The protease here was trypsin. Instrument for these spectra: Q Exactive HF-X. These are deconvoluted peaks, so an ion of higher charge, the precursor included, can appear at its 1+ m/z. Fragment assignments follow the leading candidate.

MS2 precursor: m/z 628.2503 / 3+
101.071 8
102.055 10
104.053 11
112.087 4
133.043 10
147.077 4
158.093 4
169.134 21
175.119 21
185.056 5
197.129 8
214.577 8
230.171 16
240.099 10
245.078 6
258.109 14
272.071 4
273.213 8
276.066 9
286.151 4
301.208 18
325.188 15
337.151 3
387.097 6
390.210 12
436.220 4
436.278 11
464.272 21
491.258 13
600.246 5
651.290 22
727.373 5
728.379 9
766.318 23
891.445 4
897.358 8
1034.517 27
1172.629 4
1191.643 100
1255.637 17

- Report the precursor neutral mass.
  M = (m/z − 1.00728) × 3 = 1881.729 Da.

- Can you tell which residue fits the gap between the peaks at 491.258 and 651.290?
  Spacing 160.032 -> cysteine (C) with carbamidomethylation, residue mass 160.031.

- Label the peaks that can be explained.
  766.318: y6, 651.290: y5, 175.119: y1, 325.188: int QPV, 258.109: b2, 491.258: y4, 390.210: y3, 104.053: imm(M), 240.099: b2-H2O, 133.043: imm(C(cam)), 102.055: a1, 897.358: y7, 101.071: imm(Q), 600.246: int PVQC[Carbamidomethyl]D, 436.220: b4-H2O, 112.087: imm(R-NH3), 158.093: y1-NH3, 286.151: y2-NH3, 337.151: b3-H2O

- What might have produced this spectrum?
  - EQPVQC[Carbamidomethyl]DEMDC[Carbamidomethyl]TSQR, 0.99

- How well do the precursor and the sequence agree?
  The deviation from the calculated m/z of 628.2503 is 0.0 ppm.

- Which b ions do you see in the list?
  b2.

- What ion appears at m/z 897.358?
  m/z 897.358 is assigned as y7, that is, the last 7 residues (MDCTSQR), charge 1+.